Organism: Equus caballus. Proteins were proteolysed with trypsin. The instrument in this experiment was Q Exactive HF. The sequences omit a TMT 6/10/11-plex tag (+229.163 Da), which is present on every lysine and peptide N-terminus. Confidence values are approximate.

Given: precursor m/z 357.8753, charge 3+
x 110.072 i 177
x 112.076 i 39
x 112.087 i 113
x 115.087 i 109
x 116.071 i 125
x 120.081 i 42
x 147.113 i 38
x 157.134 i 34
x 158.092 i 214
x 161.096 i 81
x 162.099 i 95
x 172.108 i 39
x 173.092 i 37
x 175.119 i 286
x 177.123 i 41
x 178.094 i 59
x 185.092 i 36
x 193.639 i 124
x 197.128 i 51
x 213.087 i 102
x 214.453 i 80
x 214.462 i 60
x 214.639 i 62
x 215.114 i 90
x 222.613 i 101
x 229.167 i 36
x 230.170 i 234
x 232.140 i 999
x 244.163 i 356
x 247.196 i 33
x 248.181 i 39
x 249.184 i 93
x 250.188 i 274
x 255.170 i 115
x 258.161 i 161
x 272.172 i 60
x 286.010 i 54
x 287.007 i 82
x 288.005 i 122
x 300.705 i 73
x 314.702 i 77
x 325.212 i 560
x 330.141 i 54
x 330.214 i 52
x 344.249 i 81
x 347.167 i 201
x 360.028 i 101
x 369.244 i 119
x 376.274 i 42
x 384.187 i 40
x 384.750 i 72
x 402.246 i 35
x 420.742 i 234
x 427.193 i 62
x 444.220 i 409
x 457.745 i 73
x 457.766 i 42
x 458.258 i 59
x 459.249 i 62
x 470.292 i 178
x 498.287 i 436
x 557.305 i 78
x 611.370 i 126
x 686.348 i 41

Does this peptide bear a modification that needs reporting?
No reportable modification.

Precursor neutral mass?
It comes to 1070.604 Da, via (m/z − 1.00728) × 3.

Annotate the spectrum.
175.119 y1
232.140 y2
347.167 y3
444.220 y4
222.613 y4²⁺
557.305 y5
686.348 y6
193.639 b1²⁺
258.161 b2²⁺
314.702 b3²⁺
420.742 b5²⁺
158.092 y1-NH3
215.114 y2-NH3
330.141 y3-NH3
427.193 y4-NH3
498.287 b2-NH3
611.370 b3-NH3
185.092 internal-PD-CO
213.087 internal-PD
112.087 immonium R-NH3
230.170 whole tag

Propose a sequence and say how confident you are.
RELPDGR [0.99]

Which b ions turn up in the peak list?
b1, b2, b3 and b5.

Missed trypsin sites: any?
After R1; 1 in total.